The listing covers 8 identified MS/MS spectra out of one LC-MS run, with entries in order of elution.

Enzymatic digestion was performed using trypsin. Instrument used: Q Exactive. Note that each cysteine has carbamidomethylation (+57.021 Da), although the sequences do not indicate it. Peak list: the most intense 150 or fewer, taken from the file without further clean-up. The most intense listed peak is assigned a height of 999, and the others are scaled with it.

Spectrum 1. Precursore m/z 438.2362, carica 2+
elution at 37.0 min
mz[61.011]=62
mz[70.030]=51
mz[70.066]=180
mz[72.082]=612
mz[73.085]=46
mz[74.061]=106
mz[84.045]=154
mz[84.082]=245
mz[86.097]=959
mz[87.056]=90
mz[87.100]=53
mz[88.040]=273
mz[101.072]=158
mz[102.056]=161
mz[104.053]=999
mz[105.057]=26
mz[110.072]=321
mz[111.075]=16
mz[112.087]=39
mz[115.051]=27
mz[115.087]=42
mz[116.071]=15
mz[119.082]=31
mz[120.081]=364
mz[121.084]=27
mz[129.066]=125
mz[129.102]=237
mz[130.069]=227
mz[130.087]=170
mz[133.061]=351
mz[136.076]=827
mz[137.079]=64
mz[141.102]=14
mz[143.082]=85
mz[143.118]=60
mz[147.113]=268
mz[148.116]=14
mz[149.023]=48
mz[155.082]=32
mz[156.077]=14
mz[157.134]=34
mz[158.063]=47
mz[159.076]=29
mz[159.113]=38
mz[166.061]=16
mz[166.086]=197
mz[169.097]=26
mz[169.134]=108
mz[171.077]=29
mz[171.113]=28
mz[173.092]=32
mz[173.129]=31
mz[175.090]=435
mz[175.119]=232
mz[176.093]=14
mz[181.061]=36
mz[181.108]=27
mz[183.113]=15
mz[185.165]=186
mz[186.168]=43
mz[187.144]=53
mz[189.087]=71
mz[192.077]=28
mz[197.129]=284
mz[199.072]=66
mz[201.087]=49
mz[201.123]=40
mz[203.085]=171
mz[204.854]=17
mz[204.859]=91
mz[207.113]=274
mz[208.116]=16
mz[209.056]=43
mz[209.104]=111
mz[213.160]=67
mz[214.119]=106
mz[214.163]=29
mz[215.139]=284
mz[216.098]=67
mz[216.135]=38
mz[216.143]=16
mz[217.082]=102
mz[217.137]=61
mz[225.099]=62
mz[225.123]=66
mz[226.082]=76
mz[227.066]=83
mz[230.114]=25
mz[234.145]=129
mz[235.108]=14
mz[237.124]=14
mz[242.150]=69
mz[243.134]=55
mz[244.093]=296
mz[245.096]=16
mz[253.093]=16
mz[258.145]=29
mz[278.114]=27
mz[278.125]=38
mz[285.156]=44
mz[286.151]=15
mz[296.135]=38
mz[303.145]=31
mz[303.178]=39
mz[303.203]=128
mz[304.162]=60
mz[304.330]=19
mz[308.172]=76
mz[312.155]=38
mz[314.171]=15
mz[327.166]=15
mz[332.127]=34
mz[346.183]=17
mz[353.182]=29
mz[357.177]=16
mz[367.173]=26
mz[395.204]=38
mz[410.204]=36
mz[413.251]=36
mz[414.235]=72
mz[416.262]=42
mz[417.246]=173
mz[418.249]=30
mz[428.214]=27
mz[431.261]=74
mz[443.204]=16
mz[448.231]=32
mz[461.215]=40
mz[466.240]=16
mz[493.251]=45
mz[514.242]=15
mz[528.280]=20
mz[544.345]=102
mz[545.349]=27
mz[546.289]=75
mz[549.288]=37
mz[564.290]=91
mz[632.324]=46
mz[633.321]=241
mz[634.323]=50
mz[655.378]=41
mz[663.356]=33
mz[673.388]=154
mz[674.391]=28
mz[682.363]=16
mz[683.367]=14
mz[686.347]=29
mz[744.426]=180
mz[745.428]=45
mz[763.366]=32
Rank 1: MAEIQGVK (0.99)
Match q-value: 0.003
Assignments: {"147.113": "y1", "303.203": "y3", "431.261": "y4", "216.135": "y4^2", "544.345": "y5", "673.388": "y6", "744.426": "y7", "203.085": "b2", "332.127": "b3", "129.102": "y1-H2O", "130.087": "y1-NH3", "413.251": "y4-H2O", "414.235": "y4-NH3", "655.378": "y6-H2O", "175.090": "a2", "285.156": "int. QGV", "314.171": "int. AEI", "428.214": "int. EIQG", "72.082": "V immonium", "84.045": "E-H2O immonium", "84.082": "K-NH3 immonium", "86.097": "L/I immonium", "101.072": "Q immonium", "102.056": "E immonium", "104.053": "M immonium", "73.085": "V immonium+i", "87.100": "L/I immonium+i", "105.057": "M immonium+i", "148.116": "y1+i", "176.093": "a2+i", "545.349": "y5+i", "674.391": "y6+i", "745.428": "y7+i"}

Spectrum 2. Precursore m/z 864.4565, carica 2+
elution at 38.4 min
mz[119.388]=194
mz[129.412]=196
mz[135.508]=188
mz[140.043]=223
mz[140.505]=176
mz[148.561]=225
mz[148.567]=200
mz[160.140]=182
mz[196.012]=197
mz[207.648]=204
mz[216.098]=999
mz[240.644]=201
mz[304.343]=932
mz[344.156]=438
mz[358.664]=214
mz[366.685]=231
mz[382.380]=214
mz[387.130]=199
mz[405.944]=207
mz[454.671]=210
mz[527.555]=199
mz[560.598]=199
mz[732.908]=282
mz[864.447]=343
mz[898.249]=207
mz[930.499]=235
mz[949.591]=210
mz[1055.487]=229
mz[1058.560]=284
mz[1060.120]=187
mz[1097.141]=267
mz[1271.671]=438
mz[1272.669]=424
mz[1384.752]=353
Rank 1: SQQINVQEQEIQRK (0.90)
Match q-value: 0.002
Assignments: {"930.499": "y7", "1058.560": "y8", "1271.671": "y10", "1384.752": "y11", "216.098": "b2", "344.156": "b3", "1272.669": "y10+i"}

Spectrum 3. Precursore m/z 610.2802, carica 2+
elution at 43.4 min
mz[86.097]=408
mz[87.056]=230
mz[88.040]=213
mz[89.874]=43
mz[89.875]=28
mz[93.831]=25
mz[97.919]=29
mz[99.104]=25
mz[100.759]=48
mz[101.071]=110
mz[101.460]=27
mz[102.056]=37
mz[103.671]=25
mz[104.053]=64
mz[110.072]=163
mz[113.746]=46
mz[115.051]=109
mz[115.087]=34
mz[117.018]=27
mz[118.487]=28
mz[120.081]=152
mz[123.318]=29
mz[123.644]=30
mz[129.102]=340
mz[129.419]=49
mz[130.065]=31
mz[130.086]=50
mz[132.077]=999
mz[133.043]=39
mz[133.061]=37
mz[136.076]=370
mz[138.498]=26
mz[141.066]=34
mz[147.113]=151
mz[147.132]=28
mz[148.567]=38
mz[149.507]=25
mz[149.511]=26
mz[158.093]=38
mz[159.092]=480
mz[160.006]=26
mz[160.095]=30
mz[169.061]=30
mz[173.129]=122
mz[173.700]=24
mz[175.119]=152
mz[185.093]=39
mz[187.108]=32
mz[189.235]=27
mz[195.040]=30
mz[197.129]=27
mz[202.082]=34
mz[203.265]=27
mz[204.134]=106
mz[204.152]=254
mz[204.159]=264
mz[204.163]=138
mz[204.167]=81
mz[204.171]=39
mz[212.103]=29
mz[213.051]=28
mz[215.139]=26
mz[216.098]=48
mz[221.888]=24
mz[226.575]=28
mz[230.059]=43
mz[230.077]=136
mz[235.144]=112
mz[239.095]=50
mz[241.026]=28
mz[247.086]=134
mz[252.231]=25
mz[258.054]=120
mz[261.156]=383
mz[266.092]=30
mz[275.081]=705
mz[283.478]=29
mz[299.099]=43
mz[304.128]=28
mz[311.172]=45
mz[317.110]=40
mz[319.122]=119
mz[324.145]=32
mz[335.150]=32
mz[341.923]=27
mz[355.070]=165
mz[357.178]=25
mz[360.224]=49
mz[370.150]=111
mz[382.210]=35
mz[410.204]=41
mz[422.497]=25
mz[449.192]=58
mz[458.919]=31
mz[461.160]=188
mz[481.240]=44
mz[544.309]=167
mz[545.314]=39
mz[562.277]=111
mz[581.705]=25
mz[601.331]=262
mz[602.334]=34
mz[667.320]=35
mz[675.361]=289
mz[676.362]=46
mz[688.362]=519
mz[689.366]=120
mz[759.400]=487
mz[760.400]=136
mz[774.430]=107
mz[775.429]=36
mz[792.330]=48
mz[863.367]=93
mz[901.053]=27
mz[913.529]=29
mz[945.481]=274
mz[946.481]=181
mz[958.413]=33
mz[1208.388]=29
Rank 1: NCWASGPSVGGK (0.99)
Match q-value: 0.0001
Assignments: {"147.113": "y1", "204.134": "y2", "261.156": "y3", "360.224": "y4", "544.309": "y6", "601.331": "y7", "688.362": "y8", "759.400": "y9", "945.481": "y10", "275.081": "b2", "461.160": "b3", "129.102": "y1-H2O", "130.086": "y1-NH3", "187.108": "y2-NH3", "258.054": "b2-NH3", "87.056": "a1", "247.086": "a2", "216.098": "int. ASG", "133.043": "C(cam) immonium", "159.092": "W immonium", "160.095": "W immonium+i", "545.314": "y6+i", "602.334": "y7+i", "689.366": "y8+i", "760.400": "y9+i", "946.481": "y10+i"}

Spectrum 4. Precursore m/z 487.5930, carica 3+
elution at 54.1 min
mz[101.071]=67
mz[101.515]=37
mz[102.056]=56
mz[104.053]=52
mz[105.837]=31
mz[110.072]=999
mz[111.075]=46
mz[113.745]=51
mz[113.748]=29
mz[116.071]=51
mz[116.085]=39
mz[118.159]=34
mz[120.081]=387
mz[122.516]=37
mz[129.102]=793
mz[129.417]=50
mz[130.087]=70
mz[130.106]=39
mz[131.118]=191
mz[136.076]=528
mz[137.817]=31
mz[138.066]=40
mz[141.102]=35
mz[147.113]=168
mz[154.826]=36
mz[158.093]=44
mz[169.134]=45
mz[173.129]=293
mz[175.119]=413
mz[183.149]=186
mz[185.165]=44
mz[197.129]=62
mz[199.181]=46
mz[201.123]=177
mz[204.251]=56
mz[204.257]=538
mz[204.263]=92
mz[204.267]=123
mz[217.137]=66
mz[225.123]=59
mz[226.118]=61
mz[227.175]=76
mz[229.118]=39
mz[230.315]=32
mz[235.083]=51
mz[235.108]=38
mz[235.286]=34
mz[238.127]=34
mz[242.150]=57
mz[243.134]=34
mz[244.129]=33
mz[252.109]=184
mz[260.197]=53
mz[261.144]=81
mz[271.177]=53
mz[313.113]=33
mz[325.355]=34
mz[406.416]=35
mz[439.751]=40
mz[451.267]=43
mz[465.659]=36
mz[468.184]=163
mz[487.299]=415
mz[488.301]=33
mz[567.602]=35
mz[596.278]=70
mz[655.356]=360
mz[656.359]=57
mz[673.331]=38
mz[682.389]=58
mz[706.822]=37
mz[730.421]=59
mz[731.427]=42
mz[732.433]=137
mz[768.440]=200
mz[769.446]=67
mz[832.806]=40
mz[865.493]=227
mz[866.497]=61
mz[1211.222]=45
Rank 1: HNTDKPLGFYIR (0.99)
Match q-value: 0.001
Assignments: {"175.119": "y1", "451.267": "y3", "655.356": "y5", "768.440": "y6", "865.493": "y7", "252.109": "b2", "468.184": "b4", "596.278": "b5", "158.093": "y1-NH3", "271.177": "y2-NH3", "235.083": "b2-NH3", "244.129": "int. DK", "110.072": "H immonium", "120.081": "F immonium", "136.076": "Y immonium", "111.075": "H immonium+i", "656.359": "y5+i", "769.446": "y6+i", "866.497": "y7+i"}

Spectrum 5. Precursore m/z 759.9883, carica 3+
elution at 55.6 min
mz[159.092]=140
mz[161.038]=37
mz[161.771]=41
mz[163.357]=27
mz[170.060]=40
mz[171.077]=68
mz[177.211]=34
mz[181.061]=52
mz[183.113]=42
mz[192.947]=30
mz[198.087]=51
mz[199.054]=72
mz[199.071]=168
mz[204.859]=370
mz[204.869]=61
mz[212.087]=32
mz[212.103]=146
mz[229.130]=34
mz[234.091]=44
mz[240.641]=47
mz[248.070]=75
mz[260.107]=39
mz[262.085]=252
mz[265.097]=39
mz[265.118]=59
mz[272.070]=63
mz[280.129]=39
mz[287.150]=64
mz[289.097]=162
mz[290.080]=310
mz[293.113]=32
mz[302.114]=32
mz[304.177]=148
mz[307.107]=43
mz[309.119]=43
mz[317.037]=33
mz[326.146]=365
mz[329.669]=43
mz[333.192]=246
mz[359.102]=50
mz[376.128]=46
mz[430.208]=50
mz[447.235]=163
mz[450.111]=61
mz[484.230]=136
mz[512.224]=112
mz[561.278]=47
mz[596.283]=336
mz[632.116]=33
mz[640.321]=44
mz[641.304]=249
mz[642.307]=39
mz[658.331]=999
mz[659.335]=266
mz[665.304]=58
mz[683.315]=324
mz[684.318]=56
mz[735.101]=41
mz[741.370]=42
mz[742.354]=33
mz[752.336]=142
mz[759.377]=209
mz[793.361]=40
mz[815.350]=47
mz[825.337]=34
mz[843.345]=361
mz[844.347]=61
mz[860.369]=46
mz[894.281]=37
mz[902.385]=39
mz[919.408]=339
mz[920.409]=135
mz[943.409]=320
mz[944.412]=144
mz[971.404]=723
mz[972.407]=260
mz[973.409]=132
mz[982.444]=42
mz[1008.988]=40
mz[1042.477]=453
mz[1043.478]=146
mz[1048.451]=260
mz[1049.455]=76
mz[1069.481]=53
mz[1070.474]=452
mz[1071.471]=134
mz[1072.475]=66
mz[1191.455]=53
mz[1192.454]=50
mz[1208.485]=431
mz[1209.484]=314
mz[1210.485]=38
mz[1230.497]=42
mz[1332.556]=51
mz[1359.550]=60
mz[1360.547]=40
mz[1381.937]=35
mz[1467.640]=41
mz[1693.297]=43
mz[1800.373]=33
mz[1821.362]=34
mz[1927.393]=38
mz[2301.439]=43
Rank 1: FRYESCQVCECTPNNWK (0.99)
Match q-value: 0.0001
Assignments: {"333.192": "y2", "447.235": "y3", "561.278": "y4", "658.331": "y5", "329.669": "y5^2", "919.408": "y7", "1048.451": "y8", "1208.485": "y9", "304.177": "b2", "596.283": "b4", "683.315": "b5", "843.345": "b6", "971.404": "b7", "1070.474": "b8", "1230.497": "b9", "1359.550": "b10", "430.208": "y3-NH3", "641.304": "y5-NH3", "741.370": "y6-H2O", "742.354": "y6-NH3", "902.385": "y7-NH3", "1191.455": "y9-NH3", "287.150": "b2-NH3", "665.304": "b5-H2O", "825.337": "b6-H2O", "815.350": "a6", "943.409": "a7", "1042.477": "a8", "212.103": "int. PN", "234.091": "int. CT-CO", "248.070": "int. SC", "260.107": "int. VC", "262.085": "int. CT", "265.118": "int. YE-CO", "272.070": "int. CE-H2O", "289.097": "int. CQ", "290.080": "int. CE", "293.113": "int. YE", "326.146": "int. PNN", "376.128": "int. SCQ", "450.111": "int. CEC", "512.224": "int. PNNW", "159.092": "W immonium", "642.307": "y5-NH3+i", "659.335": "y5+i", "684.318": "b5+i", "844.347": "b6+i", "920.409": "y7+i", "944.412": "a7+i", "972.407": "b7+i", "973.409": "b7+2i", "1043.478": "a8+i", "1049.455": "y8+i", "1071.471": "b8+i", "1072.475": "b8+2i", "1192.454": "y9-NH3+i", "1209.484": "y9+i", "1210.485": "y9+2i", "1360.547": "b10+i"}

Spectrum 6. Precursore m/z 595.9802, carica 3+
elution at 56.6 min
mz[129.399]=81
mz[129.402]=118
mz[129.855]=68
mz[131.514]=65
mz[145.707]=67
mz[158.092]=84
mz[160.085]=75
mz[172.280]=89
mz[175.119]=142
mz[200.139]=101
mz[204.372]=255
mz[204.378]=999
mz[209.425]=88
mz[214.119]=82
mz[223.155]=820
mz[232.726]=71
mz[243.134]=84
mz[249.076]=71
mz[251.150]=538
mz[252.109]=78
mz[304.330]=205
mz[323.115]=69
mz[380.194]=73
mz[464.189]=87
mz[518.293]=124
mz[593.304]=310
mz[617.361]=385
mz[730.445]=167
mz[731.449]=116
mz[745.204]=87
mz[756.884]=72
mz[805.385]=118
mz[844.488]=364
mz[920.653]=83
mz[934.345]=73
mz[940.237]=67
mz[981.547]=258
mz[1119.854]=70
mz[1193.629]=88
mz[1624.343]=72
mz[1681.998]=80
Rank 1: HLEVNPDHNIVETLR (0.99)
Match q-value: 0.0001
Assignments: {"175.119": "y1", "518.293": "y4", "617.361": "y5", "730.445": "y6", "844.488": "y7", "981.547": "y8", "1193.629": "y10", "251.150": "b2", "380.194": "b3", "593.304": "b5", "805.385": "b7", "158.092": "y1-NH3", "223.155": "a2", "214.119": "int. VN", "243.134": "int. LE", "252.109": "int. HN", "464.189": "int. NPDH", "731.449": "y6+i"}

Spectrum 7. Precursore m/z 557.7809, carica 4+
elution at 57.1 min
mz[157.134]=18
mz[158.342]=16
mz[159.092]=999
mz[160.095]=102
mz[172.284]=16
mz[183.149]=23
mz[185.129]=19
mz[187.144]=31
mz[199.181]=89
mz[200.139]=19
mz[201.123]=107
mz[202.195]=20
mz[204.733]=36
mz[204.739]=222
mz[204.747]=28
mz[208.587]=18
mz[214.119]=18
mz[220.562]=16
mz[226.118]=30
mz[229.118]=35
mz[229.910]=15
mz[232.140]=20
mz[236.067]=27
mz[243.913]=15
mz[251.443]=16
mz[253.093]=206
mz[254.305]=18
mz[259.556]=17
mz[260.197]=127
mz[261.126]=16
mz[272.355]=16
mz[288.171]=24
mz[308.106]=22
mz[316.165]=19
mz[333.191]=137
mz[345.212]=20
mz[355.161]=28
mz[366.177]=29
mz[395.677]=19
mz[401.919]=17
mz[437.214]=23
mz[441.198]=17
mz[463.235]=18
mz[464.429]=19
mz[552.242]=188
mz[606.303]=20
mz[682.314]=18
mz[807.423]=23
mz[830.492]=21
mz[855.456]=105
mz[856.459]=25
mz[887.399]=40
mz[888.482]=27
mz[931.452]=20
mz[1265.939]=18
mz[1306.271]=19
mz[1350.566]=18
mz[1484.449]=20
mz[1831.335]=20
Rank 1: HDIADHTISHREPISWWK (0.90)
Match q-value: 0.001
Assignments: {"333.191": "y2", "606.303": "y4", "253.093": "b2", "366.177": "b3", "437.214": "b4", "552.242": "b5", "395.677": "b7^2", "316.165": "y2-NH3", "157.134": "int. IA-CO", "185.129": "int. IA", "201.123": "int. IS", "229.118": "int. DI", "159.092": "W immonium", "160.095": "W immonium+i"}

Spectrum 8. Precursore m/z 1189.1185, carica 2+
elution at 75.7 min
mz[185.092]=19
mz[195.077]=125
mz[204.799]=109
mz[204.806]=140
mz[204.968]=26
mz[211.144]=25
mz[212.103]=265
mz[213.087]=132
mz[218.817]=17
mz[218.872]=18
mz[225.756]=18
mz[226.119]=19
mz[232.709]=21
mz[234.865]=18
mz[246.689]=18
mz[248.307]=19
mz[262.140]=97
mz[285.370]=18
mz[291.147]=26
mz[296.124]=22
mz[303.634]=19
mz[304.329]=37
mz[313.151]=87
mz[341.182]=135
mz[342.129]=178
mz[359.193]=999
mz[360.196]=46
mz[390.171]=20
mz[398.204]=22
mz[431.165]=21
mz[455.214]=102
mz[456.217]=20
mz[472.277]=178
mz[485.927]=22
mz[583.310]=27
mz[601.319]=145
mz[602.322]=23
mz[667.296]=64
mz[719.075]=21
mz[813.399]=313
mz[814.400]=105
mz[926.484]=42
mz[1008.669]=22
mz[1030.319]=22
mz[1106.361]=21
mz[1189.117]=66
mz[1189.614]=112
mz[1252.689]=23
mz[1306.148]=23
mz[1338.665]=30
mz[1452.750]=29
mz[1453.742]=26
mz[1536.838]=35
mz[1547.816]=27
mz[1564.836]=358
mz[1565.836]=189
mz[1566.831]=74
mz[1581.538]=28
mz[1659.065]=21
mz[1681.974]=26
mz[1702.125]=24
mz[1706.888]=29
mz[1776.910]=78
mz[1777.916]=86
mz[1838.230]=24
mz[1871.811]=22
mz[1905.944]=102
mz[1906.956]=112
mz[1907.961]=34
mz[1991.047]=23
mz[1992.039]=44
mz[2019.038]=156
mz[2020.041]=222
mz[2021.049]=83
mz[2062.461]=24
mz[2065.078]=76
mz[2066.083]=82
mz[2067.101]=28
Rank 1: NPTPTAQTLREELLPDELPDK (0.90)
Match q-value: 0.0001
Assignments: {"262.140": "y2", "359.193": "y3", "472.277": "y4", "601.319": "y5", "813.399": "y7", "926.484": "y8", "2065.078": "y18", "212.103": "b2", "313.151": "b3", "1338.665": "b12", "1564.836": "b14", "1776.910": "b16", "1905.944": "b17", "2019.038": "b18", "341.182": "y3-H2O", "583.310": "y5-H2O", "195.077": "b2-NH3", "296.124": "b3-NH3", "1547.816": "b14-NH3", "1536.838": "a14", "1991.047": "a18", "1189.117": "prec^2", "185.092": "int. PD-CO", "211.144": "int. LP", "213.087": "int. PD", "342.129": "int. PDE", "398.204": "int. PTAQ", "455.214": "int. LPDE", "667.296": "int. PDELPD", "360.196": "y3+i", "456.217": "int. LPDE+i", "602.322": "y5+i", "814.400": "y7+i", "1189.614": "prec^2+i", "1565.836": "b14+i", "1566.831": "b14+2i", "1777.916": "b16+i", "1906.956": "b17+i", "1907.961": "b17+2i", "1992.039": "a18+i", "2020.041": "b18+i", "2021.049": "b18+2i", "2066.083": "y18+i", "2067.101": "y18+2i"}